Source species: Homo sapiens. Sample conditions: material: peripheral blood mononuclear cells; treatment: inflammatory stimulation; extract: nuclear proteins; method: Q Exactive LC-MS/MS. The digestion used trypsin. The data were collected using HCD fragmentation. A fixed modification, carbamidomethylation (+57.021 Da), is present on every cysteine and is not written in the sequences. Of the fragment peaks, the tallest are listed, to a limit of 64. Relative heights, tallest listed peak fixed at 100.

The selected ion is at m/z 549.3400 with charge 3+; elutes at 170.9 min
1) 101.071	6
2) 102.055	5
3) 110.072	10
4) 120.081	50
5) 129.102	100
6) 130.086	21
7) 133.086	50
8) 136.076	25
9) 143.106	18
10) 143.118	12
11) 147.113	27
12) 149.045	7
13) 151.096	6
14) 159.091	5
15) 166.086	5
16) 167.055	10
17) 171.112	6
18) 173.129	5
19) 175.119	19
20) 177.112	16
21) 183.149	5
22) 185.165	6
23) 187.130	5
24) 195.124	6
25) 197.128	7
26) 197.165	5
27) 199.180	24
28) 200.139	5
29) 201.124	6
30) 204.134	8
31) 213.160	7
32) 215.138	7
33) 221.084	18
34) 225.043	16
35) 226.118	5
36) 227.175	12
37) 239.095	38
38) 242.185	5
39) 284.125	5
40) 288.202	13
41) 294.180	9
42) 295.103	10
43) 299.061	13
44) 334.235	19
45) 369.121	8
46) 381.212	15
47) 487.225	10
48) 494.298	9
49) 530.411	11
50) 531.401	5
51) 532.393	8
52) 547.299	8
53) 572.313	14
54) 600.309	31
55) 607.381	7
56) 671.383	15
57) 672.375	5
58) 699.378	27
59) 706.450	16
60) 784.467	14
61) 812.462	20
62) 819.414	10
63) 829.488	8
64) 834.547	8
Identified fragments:
147.11  y1 +K
294.18  y2 +F
381.21  y3 +S
494.30  y4 +I
607.38  y5 +L
706.45  y6 +V
834.55  y7 +K
487.23  b5
600.31  b6 +I
699.38  b7 +V
812.46  b8 +L
129.10  y1-H2O
130.09  y1-NH3
572.31  a6
671.38  a7
784.47  a8
120.08  imm F
Sequence: DRAGSIVLKVLISFK
Conf.: confident, 99%
Monoisotopic mass: 1644.9927 Da
Precursor mass error: +3.3 ppm
Protein's organism: Homo sapiens
Precursor neutral mass: 1644.998 Da
Order taken from the database: D1-S5